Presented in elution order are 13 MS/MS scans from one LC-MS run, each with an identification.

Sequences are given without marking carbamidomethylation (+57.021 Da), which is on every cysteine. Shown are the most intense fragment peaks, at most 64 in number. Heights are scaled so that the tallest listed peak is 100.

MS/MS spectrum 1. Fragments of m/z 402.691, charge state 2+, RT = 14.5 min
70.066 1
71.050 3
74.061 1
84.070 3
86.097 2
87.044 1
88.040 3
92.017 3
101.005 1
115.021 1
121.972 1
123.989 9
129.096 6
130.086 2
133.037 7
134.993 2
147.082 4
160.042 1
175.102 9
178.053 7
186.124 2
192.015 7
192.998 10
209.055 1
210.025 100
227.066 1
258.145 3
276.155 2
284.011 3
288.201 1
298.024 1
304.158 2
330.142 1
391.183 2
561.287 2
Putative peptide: DQGIDEK
Estimated confidence: strong
Monoisotopic mass: 803.3661 Da
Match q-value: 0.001
Source protein: Aldehyde-alcohol dehydrogenase (adhE, A0A0H2ZM56)
Order not fixed by the main ion series: D1-Q2, G3-I4, E6-K7
Fragment ions:
70.066 1 ?
71.050 3 ?
74.061 1 ?
84.070 3 ?
86.097 2 immonium L/I
87.044 1 ?
88.040 3 a1
92.017 3 ?
101.005 1 ?
115.021 1 ?
121.972 1 ?
123.989 9 ?
129.096 6 ?
130.086 2 y1-NH3
133.037 7 ?
134.993 2 ?
147.082 4 ?
160.042 1 ?
175.102 9 ?
178.053 7 ?
186.124 2 ?
192.015 7 ?
192.998 10 ?
209.055 1 ?
210.025 100 ?
227.066 1 b2-NH3
258.145 3 y2-H2O
276.155 2 y2
284.011 3 ?
288.201 1 ?
298.024 1 ?
304.158 2 ?
330.142 1 ?
391.183 2 y3
561.287 2 y5

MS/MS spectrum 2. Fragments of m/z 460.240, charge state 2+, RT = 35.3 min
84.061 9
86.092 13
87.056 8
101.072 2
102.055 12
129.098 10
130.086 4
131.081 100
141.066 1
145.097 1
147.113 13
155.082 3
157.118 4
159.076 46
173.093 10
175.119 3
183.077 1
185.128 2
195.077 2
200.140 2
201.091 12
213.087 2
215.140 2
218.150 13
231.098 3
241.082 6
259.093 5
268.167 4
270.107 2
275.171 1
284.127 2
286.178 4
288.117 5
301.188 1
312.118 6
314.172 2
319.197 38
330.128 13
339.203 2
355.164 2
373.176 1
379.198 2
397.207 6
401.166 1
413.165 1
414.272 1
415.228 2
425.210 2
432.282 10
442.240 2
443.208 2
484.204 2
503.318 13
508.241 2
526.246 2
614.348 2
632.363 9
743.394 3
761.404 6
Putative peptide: SAEEAITAK
Estimated confidence: very strong
Monoisotopic mass: 918.4658 Da
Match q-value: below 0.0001
Source protein: Large ribosomal subunit protein uL15 (rplO, Q04ML7)
Order not fixed by the main ion series: S1-A2
Fragment ions:
84.061 9 ?
86.092 13 ?
87.056 8 ?
101.072 2 ?
102.055 12 immonium E
129.098 10 ?
130.086 4 y1-NH3
131.081 100 a2
141.066 1 b2-H2O
145.097 1 int TA-CO
147.113 13 y1
155.082 3 int TA-H2O
157.118 4 ?
159.076 46 b2
173.093 10 int TA
175.119 3 ?
183.077 1 ?
185.128 2 int AI
195.077 2 ?
200.140 2 y2-H2O
201.091 12 ?
213.087 2 ?
215.140 2 int IT
218.150 13 y2
231.098 3 int EE-CO
241.082 6 int EE-H2O
259.093 5 int EE
268.167 4 int AIT-H2O
270.107 2 b3-H2O
275.171 1 ?
284.127 2 ?
286.178 4 int AIT
288.117 5 b3
301.188 1 y3-H2O
312.118 6 int AEE-H2O
314.172 2 int EAI
319.197 38 y3
330.128 13 int AEE
339.203 2 ?
355.164 2 ?
373.176 1 ?
379.198 2 ?
397.207 6 ?
401.166 1 int AEEA
413.165 1 ?
414.272 1 y4-H2O
415.228 2 ?
425.210 2 ?
432.282 10 y4
442.240 2 ?
443.208 2 ?
484.204 2 ?
503.318 13 y5
508.241 2 ?
526.246 2 ?
614.348 2 y6-H2O
632.363 9 y6
743.394 3 y7-H2O
761.404 6 y7

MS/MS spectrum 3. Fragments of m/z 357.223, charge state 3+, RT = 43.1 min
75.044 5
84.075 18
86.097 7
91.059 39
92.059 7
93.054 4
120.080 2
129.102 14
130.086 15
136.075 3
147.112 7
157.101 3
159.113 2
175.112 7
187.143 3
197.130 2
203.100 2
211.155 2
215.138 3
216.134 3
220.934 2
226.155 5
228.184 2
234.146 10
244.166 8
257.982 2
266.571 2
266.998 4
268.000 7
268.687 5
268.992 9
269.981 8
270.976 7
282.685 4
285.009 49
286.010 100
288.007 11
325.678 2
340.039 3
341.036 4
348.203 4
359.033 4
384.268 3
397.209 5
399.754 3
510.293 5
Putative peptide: RVKPMTLPK
Estimated confidence: strong
Monoisotopic mass: 1068.6478 Da
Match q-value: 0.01
Source protein: 3-oxoacyl-[acyl-carrier-protein] synthase 2 (fabF, A0A0H2ZMK1)
Order not fixed by the main ion series: R1-K3, P4-L7
Fragment ions:
75.044 5 ?
84.075 18 ?
86.097 7 immonium L/I
91.059 39 ?
92.059 7 ?
93.054 4 ?
120.080 2 b2-NH3²⁺
129.102 14 y1-H2O
130.086 15 y1-NH3
136.075 3 ?
147.112 7 y1
157.101 3 ?
159.113 2 ?
175.112 7 ?
187.143 3 ?
197.130 2 ?
203.100 2 ?
211.155 2 ?
215.138 3 ?
216.134 3 ?
220.934 2 ?
226.155 5 y2-H2O
228.184 2 a2
234.146 10 ?
244.166 8 y2
257.982 2 ?
266.571 2 ?
266.998 4 ?
268.000 7 ?
268.687 5 ?
268.992 9 ?
269.981 8 ?
270.976 7 ?
282.685 4 ?
285.009 49 ?
286.010 100 ?
288.007 11 ?
325.678 2 ?
340.039 3 ?
341.036 4 ?
348.203 4 b6-H2O²⁺
359.033 4 ?
384.268 3 b3
397.209 5 ?
399.754 3 ?
510.293 5 ?

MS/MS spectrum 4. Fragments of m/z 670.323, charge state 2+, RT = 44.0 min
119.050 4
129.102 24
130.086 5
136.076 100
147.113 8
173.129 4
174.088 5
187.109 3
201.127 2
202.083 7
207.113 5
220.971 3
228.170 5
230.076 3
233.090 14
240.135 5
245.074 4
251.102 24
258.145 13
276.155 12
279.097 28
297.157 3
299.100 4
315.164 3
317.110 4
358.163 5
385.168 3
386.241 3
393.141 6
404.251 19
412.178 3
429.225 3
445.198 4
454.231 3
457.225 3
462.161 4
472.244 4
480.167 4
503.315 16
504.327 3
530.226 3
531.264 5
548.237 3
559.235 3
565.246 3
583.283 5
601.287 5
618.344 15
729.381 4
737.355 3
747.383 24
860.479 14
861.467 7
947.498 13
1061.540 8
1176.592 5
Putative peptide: YDNSLEDVKEK
Estimated confidence: very strong
Monoisotopic mass: 1338.6303 Da
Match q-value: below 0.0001
Source protein: UDP-glucose 6-dehydrogenase (cps2K, Q9ZIH8)
Order not fixed by the main ion series: none
Fragment ions:
119.050 4 ?
129.102 24 y1-H2O
130.086 5 y1-NH3
136.076 100 immonium Y
147.113 8 y1
173.129 4 ?
174.088 5 int NS-CO
187.109 3 ?
201.127 2 ?
202.083 7 int NS
207.113 5 ?
220.971 3 ?
228.170 5 int VK
230.076 3 int DN
233.090 14 ?
240.135 5 ?
245.074 4 int ED
251.102 24 a2
258.145 13 y2-H2O
276.155 12 y2
279.097 28 b2
297.157 3 int NSL-H2O
299.100 4 int DNS-H2O
315.164 3 int NSL
317.110 4 int DNS
358.163 5 int LED
385.168 3 ?
386.241 3 y3-H2O
393.141 6 b3
404.251 19 y3
412.178 3 ?
429.225 3 ?
445.198 4 ?
454.231 3 ?
457.225 3 int LEDV
462.161 4 b4-H2O
472.244 4 ?
480.167 4 b4
503.315 16 y4
504.327 3 ?
530.226 3 ?
531.264 5 ?
548.237 3 ?
559.235 3 ?
565.246 3 ?
583.283 5 ?
601.287 5 ?
618.344 15 y5
729.381 4 y6-H2O
737.355 3 ?
747.383 24 y6
860.479 14 y7
861.467 7 ?
947.498 13 y8
1061.540 8 y9
1176.592 5 y10

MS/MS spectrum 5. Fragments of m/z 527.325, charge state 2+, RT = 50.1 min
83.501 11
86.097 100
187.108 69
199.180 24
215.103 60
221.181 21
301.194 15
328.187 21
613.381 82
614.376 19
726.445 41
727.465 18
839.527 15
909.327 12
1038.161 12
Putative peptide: DVIIGVRPGK
Estimated confidence: strong
Monoisotopic mass: 1052.6342 Da
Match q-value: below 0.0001
Source protein: Ketol-acid reductoisomerase (NADP(+)) (ilvC, Q04M32)
Order not fixed by the main ion series: D1-V2, G5-K10
Fragment ions:
83.501 11 ?
86.097 100 immonium L/I
187.108 69 a2
199.180 24 ?
215.103 60 b2
221.181 21 ?
301.194 15 ?
328.187 21 b3
613.381 82 y6
614.376 19 ?
726.445 41 ?
727.465 18 ?
839.527 15 ?
909.327 12 ?
1038.161 12 ?

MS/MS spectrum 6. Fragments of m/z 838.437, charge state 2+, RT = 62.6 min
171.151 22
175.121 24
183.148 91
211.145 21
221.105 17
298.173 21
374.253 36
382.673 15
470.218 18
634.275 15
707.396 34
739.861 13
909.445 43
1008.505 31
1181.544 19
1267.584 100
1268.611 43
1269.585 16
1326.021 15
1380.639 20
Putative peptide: VVPISGDVSDFADAKR
Estimated confidence: strong
Monoisotopic mass: 1674.8577 Da
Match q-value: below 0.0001
Source protein: 3-oxoacyl-[acyl-carrier-protein] reductase (fabG, A0A0H2ZMC0)
Order not fixed by the main ion series: V1-I4, S5-D7, S9-D10, F11-D13, A14-K15
Fragment ions:
171.151 22 a2
175.121 24 y1
183.148 91 int PI-CO
211.145 21 int PI
221.105 17 ?
298.173 21 ?
374.253 36 y3
382.673 15 ?
470.218 18 ?
634.275 15 ?
707.396 34 y6
739.861 13 ?
909.445 43 y8
1008.505 31 y9
1181.544 19 ?
1267.584 100 y12
1268.611 43 ?
1269.585 16 ?
1326.021 15 ?
1380.639 20 ?

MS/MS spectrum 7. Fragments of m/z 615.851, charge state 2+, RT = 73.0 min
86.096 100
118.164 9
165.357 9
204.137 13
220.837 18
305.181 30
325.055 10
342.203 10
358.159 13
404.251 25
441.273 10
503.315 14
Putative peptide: SGIEDILVVTGK
Estimated confidence: strong
Monoisotopic mass: 1229.6867 Da
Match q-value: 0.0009
Source protein: UTP--glucose-1-phosphate uridylyltransferase (cap4C, P58313)
Order not fixed by the main ion series: S1-L7, G11-K12
Fragment ions:
86.096 100 immonium L/I
118.164 9 ?
165.357 9 ?
204.137 13 y2
220.837 18 ?
305.181 30 y3
325.055 10 ?
342.203 10 int DIL
358.159 13 int IED
404.251 25 y4
441.273 10 int DILV
503.315 14 y5

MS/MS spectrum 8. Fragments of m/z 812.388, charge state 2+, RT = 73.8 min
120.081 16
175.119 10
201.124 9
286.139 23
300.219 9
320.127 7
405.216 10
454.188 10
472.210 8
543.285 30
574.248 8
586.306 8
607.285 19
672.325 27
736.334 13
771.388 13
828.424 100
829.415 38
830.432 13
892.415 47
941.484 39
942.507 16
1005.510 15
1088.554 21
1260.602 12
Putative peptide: ADLGDFLGVEGEVM(+15.99)R
Estimated confidence: strong
Monoisotopic mass: 1622.7610 Da
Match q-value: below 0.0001
Source protein: Lysine--tRNA ligase (lysS, Q04LI2)
Order not fixed by the main ion series: A1-D5, G8-V9, G11-M14
Fragment ions:
120.081 16 immonium F
175.119 10 y1
201.124 9 ?
286.139 23 int DLG
300.219 9 ?
320.127 7 int GDF
405.216 10 ?
454.188 10 b5-H2O
472.210 8 b5
543.285 30 ?
574.248 8 ?
586.306 8 ?
607.285 19 y5
672.325 27 ?
736.334 13 y6
771.388 13 ?
828.424 100 y8-CH4SO
829.415 38 ?
830.432 13 ?
892.415 47 y8
941.484 39 ?
942.507 16 ?
1005.510 15 y9
1088.554 21 ?
1260.602 12 ?

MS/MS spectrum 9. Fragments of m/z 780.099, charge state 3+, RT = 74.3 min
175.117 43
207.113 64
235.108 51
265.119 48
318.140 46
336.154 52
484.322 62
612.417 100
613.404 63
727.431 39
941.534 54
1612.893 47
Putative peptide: AYTYVKPGLASFVDVDKPVIR
Estimated confidence: strong
Monoisotopic mass: 2337.2733 Da
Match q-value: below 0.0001
Source protein: Alcohol dehydrogenase, zinc-containing (SPD_1865, A0A0H2ZRI0)
Order not fixed by the main ion series: A1-Y2, Y4-K6, P7-V13, D14-D16, P18-I20
Fragment ions:
175.117 43 y1
207.113 64 a2
235.108 51 b2
265.119 48 int YT
318.140 46 b3-H2O
336.154 52 b3
484.322 62 y4
612.417 100 y5
613.404 63 ?
727.431 39 ?
941.534 54 y8
1612.893 47 y15

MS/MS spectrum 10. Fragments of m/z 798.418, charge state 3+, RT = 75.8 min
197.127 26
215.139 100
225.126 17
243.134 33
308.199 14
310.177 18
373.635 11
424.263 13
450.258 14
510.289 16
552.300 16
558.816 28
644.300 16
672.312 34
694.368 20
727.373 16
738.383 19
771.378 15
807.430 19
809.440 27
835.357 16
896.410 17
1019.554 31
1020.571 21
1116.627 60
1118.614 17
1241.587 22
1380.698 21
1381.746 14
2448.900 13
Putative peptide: ELVSGYQHVYTPPLASVELYK
Estimated confidence: strong
Monoisotopic mass: 2392.2315 Da
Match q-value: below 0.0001
Source protein: Threonine--tRNA ligase (thrS, Q04JD7)
Order not fixed by the main ion series: E1-L2, V3-T11, P13-L14, A15-V17, E18-L19, Y20-K21
Fragment ions:
197.127 26 ?
215.139 100 a2
225.126 17 b2-H2O
243.134 33 b2
308.199 14 int PPL
310.177 18 y2
373.635 11 ?
424.263 13 ?
450.258 14 ?
510.289 16 y9²⁺
552.300 16 y4
558.816 28 y10²⁺
644.300 16 ?
672.312 34 ?
694.368 20 ?
727.373 16 ?
738.383 19 ?
771.378 15 ?
807.430 19 ?
809.440 27 y7
835.357 16 ?
896.410 17 b8-H2O
1019.554 31 ?
1020.571 21 ?
1116.627 60 y10
1118.614 17 ?
1241.587 22 ?
1380.698 21 ?
1381.746 14 ?
2448.900 13 ?

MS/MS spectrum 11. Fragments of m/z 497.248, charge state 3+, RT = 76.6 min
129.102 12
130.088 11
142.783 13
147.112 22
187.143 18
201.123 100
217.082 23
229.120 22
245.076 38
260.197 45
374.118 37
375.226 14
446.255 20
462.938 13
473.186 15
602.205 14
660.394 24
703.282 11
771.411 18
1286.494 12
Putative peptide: DIDEEVETLADLK
Estimated confidence: very strong
Monoisotopic mass: 1488.7195 Da
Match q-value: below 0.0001
Source protein: Trigger factor (tig, Q04M73)
Order not fixed by the main ion series: D1-I2, D3-E4, E5-E7, T8-L9
Fragment ions:
129.102 12 y1-H2O
130.088 11 y1-NH3
142.783 13 ?
147.112 22 y1
187.143 18 ?
201.123 100 a2
217.082 23 int DE-CO
229.120 22 b2
245.076 38 int DE
260.197 45 y2
374.118 37 int DEE
375.226 14 y3
446.255 20 y4
462.938 13 ?
473.186 15 b4
602.205 14 ?
660.394 24 y6
703.282 11 ?
771.411 18 y7-H2O
1286.494 12 ?

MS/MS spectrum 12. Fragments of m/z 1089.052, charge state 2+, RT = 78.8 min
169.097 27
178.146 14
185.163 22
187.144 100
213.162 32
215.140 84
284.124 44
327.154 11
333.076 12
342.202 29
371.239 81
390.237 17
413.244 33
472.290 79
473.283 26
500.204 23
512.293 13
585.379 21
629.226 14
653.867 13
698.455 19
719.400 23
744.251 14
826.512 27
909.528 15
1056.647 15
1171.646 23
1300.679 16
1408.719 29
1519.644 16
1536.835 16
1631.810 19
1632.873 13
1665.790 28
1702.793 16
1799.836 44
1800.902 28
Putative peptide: VIEAVEQFDENAISELDKK
Estimated confidence: strong
Monoisotopic mass: 2176.0899 Da
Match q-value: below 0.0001
Source protein: Cps2T (cps2T, Q9ZII4)
Order not fixed by the main ion series: V1-I2, E6-Q7, F8-I13, S14-L16, D17-K19
Fragment ions:
169.097 27 ?
178.146 14 ?
185.163 22 a2
187.144 100 ?
213.162 32 b2
215.140 84 ?
284.124 44 ?
327.154 11 ?
333.076 12 ?
342.202 29 b3
371.239 81 ?
390.237 17 y3
413.244 33 b4
472.290 79 ?
473.283 26 ?
500.204 23 ?
512.293 13 ?
585.379 21 ?
629.226 14 ?
653.867 13 ?
698.455 19 ?
719.400 23 y6
744.251 14 ?
826.512 27 ?
909.528 15 ?
1056.647 15 ?
1171.646 23 ?
1300.679 16 ?
1408.719 29 y12
1519.644 16 ?
1536.835 16 ?
1631.810 19 ?
1632.873 13 ?
1665.790 28 y14
1702.793 16 ?
1799.836 44 ?
1800.902 28 ?

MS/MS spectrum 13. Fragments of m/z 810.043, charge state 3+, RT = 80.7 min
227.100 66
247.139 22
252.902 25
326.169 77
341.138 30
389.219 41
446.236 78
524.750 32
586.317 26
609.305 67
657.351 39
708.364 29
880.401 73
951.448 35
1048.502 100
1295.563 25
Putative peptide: FDPEVFLAVDCSPAGDVYGGQGK
Estimated confidence: strong
Monoisotopic mass: 2427.1053 Da
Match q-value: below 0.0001
Source protein: Glutamyl aminopeptidase PepA (pepA, A0A0H2ZP50)
Order not fixed by the main ion series: F1-D10, C11-S12, G15-D16, G20-K23
Fragment ions:
227.100 66 int PE
247.139 22 ?
252.902 25 ?
326.169 77 int PEV
341.138 30 ?
389.219 41 y4
446.236 78 y5
524.750 32 y11²⁺
586.317 26 int PEVFL
609.305 67 y6
657.351 39 ?
708.364 29 y7
880.401 73 y9
951.448 35 y10
1048.502 100 y11
1295.563 25 y13

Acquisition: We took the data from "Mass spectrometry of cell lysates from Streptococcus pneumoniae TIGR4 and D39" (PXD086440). The study's record names Streptococcus pneumoniae TIGR4 and Streptococcus pneumoniae D39. Sample details: strain: D39; genotype: wild type; material: cell lysate; extract: size-exclusion fractions 4-5, >10 kDa, SDS-PAGE band. Proteins were cut into peptides with trypsin. The measurements were made on Q Exactive HF.